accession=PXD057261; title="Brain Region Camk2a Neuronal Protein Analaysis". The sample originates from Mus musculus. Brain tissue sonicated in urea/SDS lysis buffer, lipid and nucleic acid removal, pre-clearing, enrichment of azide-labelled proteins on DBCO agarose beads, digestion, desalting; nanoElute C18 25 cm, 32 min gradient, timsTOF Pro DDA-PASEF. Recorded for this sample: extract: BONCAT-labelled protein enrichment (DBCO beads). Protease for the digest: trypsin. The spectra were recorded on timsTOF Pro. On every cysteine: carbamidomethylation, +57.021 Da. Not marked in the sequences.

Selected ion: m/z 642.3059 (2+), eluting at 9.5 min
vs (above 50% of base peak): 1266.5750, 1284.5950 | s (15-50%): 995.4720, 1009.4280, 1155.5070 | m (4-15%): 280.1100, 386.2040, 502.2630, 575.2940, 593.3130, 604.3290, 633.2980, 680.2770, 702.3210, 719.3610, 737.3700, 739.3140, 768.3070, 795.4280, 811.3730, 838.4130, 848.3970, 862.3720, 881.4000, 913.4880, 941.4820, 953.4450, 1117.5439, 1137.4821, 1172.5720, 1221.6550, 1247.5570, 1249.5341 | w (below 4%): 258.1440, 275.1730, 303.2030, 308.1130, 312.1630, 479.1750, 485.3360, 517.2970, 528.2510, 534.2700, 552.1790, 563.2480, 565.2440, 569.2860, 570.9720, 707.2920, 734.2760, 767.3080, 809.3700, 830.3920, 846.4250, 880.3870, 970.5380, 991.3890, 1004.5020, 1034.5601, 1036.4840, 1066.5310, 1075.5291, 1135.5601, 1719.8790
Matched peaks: {"275.1730": "y2", "517.2970": "y4", "604.3290": "y5", "719.3610": "y6", "848.3970": "y7", "995.4720": "y8", "1155.5070": "y9", "565.2440": "b4", "680.2770": "b5", "767.3080": "b6", "880.3870": "b7", "1009.4280": "b8", "1137.4821": "b9", "258.1440": "y2-17", "386.2040": "y3-18", "702.3210": "y6-17", "830.3920": "y7-18", "862.3720": "b7-18", "633.2980": "precursor-18(2+)", "479.1750": "internal FEDS", "552.1790": "internal CFED"}
Rank 1: KCFEDSLEQK
How sure: secure
PTMs: only the fixed ones | Formula: C54H86N14O20S | Precursor mass error: +8.5 ppm | Backbone bonds with an ion: 9 of 9 | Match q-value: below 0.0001 | Taxon: Mus musculus | Observed mass: 1282.597 Da